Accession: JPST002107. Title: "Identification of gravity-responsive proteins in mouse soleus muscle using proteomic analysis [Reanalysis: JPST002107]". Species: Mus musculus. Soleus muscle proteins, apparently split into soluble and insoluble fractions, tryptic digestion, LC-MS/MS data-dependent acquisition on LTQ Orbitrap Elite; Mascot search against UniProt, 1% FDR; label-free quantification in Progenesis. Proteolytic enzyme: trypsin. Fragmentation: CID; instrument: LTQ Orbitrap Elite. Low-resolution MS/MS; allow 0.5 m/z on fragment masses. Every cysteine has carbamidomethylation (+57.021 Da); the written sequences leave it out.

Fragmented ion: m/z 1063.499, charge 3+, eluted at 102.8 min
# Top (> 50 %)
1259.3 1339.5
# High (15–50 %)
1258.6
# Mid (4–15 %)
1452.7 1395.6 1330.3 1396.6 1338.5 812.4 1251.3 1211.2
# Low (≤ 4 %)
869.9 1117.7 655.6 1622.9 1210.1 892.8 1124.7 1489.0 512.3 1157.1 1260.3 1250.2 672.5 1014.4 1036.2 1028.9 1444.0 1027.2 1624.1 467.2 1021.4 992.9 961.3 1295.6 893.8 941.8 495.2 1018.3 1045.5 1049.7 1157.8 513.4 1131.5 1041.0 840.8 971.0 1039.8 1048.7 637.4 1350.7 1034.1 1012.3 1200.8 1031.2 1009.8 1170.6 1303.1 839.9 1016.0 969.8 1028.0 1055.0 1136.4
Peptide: AAAANLCPGDVILAIDGFGTESMTHADAQ[Deamidated]DR
Confidence in the match: very low, 30%
Other contenders: AAAANLCPGDVILAIDGFGTESMTHADAQDR with an M+1 precursor - very low, 10%; another sequence or form - low, 60%
Precursor neutral mass: 3187.475 Da
Assignments for the leading candidate:
ion	m/z
y(24)^2+	1259.3
y(25)^2+	1339.5
y(27)^2+	1452.7
y(26)^2+	1395.6
y(25)-H2O^2+	1330.3
y(16)^2+	869.9
b(17)	1622.9
y(21)^2+	1124.7
b(6)	512.3
y(24)-H2O^2+	1250.2
b(7)	672.5
b(6)-NH3	495.2